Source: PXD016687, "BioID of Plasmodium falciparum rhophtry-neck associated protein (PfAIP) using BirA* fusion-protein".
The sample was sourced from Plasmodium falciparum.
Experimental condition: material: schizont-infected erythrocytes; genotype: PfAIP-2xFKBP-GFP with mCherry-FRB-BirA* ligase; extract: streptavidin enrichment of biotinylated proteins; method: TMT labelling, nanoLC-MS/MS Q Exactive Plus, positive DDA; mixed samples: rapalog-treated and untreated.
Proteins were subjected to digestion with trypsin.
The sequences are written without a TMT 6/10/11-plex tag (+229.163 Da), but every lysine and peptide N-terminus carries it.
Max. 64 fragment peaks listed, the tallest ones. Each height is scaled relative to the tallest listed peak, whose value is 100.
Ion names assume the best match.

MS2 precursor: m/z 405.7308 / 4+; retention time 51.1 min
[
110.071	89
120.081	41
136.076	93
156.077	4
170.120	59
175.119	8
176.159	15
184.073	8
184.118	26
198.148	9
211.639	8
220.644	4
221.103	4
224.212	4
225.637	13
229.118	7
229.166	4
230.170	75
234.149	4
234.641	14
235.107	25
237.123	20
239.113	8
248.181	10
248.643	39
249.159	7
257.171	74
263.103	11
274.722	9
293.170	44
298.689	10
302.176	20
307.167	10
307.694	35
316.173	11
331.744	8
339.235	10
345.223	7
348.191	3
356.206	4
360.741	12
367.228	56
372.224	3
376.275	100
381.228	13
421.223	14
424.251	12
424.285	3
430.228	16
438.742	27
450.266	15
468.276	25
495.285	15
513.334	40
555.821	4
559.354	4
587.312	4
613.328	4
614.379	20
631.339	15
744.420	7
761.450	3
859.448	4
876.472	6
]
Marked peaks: 376.28 is y1, 513.33 is y2, 257.17 is y2(2+), 614.38 is y3, 307.69 is y3(2+), 761.45 is y4, 381.23 is y4(2+), 876.47 is y5, 438.74 is y5(2+), 495.29 is y6(2+), 367.23 is b1, 184.12 is b1(2+), 468.28 is b2, 234.64 is b2(2+), 631.34 is b3, 316.17 is b3(2+), 744.42 is b4, 859.45 is b5, 430.23 is b5(2+), 298.69 is y3-18(2+), 372.22 is y4-18(2+), 450.27 is b2-18, 225.64 is b2-18(2+), 613.33 is b3-18, 307.17 is b3-18(2+), 421.22 is b5-18(2+), 339.24 is a1, 221.10 is internal TH-18, 229.12 is internal LN[Deamidated], 235.11 is internal N[Deamidated]F-28, 239.11 is internal TH, 263.10 is internal N[Deamidated]F, 110.07 is immonium H, 120.08 is immonium F, 136.08 is immonium Y, 230.17 is whole tag
Peptide: HTYLN[Deamidated]FTHK - almost certain, 99%
Mods: deamidation on N5; Monoisotopic mass: 1618.8873 Da; Mass error: +4.2 ppm; Intensity explained: 74%; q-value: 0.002; Organism: Plasmodium falciparum; Observed mass: 1618.894 Da; Order not shown by the fragments: none